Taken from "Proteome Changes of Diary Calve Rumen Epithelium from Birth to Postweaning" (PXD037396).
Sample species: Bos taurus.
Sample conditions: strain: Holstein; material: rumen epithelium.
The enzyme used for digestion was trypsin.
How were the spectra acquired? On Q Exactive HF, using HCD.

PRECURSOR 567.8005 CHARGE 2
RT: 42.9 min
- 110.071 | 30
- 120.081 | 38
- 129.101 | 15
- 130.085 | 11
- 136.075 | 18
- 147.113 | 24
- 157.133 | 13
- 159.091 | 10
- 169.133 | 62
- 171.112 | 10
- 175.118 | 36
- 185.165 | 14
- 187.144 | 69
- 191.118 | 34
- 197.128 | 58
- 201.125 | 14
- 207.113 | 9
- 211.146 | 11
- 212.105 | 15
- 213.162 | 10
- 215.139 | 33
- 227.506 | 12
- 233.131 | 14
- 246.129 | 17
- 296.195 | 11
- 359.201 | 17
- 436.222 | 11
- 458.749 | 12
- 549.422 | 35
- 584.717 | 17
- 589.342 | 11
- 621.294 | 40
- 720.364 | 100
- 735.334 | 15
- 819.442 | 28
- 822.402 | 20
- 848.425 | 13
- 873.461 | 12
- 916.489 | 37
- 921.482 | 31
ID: AFPVVFDSPR 99%
Modifications: none
Chemical formula: C54H79N13O14
Bonds covered: 6 of 9
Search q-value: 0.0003
Protein match: protein-arginine deiminase (PADI1, A0AAA9S4I8)
Position in protein: 408-417
Protein's organism: Bos taurus
Neutral mass: 1133.586 Da
Peak annotations: F immonium at 120.08, y1 at 175.12, a2 at 191.12, int. PVV at 296.20, y3 at 359.20, y8^2 at 458.75, y5 at 621.29, y6 at 720.36, y7 at 819.44, y8 at 916.49